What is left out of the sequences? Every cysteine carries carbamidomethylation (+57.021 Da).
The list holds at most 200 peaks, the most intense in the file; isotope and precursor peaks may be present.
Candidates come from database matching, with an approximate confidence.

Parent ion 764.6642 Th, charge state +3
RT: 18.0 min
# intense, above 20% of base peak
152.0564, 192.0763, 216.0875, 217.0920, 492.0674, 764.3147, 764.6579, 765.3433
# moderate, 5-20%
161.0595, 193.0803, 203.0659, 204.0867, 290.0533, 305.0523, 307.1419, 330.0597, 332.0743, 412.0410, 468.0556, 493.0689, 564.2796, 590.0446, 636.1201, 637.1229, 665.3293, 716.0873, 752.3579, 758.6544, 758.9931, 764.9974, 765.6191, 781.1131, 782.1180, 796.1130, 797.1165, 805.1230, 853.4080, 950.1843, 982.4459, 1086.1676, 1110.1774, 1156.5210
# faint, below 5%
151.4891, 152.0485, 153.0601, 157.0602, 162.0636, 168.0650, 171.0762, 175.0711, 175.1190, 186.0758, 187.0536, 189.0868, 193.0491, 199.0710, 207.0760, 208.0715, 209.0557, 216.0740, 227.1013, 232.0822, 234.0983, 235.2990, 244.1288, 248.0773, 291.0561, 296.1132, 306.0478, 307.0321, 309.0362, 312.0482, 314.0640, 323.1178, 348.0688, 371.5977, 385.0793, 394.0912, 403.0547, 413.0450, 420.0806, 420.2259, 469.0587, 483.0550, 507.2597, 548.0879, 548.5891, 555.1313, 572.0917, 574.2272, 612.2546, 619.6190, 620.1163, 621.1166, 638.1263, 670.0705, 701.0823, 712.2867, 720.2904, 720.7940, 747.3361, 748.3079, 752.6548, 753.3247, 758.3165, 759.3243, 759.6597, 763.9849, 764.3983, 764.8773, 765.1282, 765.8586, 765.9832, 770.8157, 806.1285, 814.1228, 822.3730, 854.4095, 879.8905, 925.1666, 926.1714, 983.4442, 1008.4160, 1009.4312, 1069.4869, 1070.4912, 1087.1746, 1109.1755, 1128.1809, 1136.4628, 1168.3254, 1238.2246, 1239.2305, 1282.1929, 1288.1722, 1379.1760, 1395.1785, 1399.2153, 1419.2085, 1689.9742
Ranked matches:
#1 DKTGTDSNSTESSETSTGSLCK (confidence 90%)
Elemental formula: C87H146N26O44S | Mass error: +0.0 ppm | Explained intensity: 17% | Backbone bonds with an ion: 11 of 21 | Order not fixed by the main ion series: D1-K2, T3-E11, C21-K22
Interpreted peaks:
227.1013 b2-NH3
244.1288 b2
307.1419 y2
420.2259 y3
507.2597 y4
564.2796 y5
612.2546 b12 2+
665.3293 y6
720.2904 b14 2+
720.7940 b14 2+ isotope
752.3579 y7
758.6544 precursor-H2O 3+
758.9931 precursor-H2O 3+ isotope
759.3243 precursor-H2O 3+ 2nd isotope
759.6597 precursor-H2O 3+ 3rd isotope
764.6579 precursor 3+
764.9974 precursor 3+ isotope
770.8157 b15 2+
853.4080 y8
854.4095 y8 isotope
982.4459 y9
983.4442 y9 isotope
1069.4869 y10
1070.4912 y10 isotope
1136.4628 b11
1156.5210 y11

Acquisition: Proteolysis: trypsin. How were the ions fragmented? By HCD.